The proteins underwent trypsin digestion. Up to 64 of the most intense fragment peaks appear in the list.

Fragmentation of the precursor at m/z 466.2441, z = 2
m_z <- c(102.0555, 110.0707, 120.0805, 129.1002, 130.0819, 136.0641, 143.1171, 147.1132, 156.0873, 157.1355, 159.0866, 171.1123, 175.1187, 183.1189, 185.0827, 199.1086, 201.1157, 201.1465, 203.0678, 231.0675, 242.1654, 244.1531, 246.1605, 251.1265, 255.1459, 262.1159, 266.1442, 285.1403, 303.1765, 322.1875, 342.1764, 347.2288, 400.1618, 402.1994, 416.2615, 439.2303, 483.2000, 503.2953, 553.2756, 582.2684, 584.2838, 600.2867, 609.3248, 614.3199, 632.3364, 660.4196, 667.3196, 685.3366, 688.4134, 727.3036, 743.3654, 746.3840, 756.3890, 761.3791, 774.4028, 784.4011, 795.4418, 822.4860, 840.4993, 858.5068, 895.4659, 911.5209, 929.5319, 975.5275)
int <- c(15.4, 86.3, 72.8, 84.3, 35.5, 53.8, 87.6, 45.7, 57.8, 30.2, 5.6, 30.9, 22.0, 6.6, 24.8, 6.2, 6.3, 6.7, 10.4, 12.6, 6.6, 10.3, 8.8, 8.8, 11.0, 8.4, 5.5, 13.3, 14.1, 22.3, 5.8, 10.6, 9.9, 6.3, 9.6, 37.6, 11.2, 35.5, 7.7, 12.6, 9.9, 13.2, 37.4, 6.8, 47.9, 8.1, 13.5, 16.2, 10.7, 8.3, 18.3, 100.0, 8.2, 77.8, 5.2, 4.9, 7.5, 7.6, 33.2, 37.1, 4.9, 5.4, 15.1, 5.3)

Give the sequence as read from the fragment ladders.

The precursor at m/z 466.2441 with charge 2+ has a neutral mass of 930.474 Da.

We read the y series from the C-terminus, starting from water plus a proton (19.018):
y1 175.1187: +156.1009 = R
y2 303.1765: +128.0578 = Q
y3 416.2615: +113.0850 = L/I
y4 503.2953: +87.0338 = S
y5 632.3364: +129.0411 = E
y6 761.3791: +129.0427 = E
Beyond the last y ion, up to the whole peptide (MH+): 170.10 = a gap consistent with A + V, or G + L/I

Putting the steps together: [170.10 Da]EESLQR. This is not a full sequence. Read L as L or I.

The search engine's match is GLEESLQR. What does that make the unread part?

170.10: GL, 170.106 by calculation
Peptide mass: 930.477 Da (calculated).

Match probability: 0.99
Interpreted peaks: {"102.06": "E immonium", "143.12": "a2", "171.11": "b2", "175.12": "y1", "303.18": "y2", "416.26": "y3", "503.30": "y4", "614.32": "y5-H2O", "632.34": "y5", "743.37": "y6-H2O", "761.38": "y6"}